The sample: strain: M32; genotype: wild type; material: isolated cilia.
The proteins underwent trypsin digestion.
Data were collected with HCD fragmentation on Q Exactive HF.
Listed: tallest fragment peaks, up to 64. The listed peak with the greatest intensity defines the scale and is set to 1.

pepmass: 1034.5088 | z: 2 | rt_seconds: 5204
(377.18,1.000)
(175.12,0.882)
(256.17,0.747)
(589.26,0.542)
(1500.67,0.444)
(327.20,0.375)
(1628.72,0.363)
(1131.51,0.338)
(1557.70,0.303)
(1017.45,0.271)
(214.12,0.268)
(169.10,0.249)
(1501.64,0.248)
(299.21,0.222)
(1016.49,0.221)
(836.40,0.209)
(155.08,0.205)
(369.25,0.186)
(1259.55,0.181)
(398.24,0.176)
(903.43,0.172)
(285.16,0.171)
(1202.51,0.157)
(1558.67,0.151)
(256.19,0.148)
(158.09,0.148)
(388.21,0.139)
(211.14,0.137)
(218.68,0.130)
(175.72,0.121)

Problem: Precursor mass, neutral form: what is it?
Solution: The value is 2067.003 Da, the product of (m/z − 1.00728) and 2.

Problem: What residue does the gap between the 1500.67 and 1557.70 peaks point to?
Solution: The gap equals 57.03 and corresponds to glycine (G), which has a residue mass of 57.02.

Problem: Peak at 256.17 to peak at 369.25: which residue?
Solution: Peak-to-peak difference 113.08; matches leucine or isoleucine (L/I), residue mass 113.08.

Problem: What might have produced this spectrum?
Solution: AAILAAGPGSGAGGGGGSGLPDSDR
Posterior probability: 0.99
Also possible: none

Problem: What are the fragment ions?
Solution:
ion	m/z
y3	377.18
y1	175.12
b3	256.17
y5	589.26
y18	1500.67
y20	1628.72
y13	1131.51
y19	1557.70
y11	1017.45
GP internal	155.08
b4	369.25
y15	1259.55
y9	903.43
y1-NH3	158.09
LP internal	211.14

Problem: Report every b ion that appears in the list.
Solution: b3 and b4.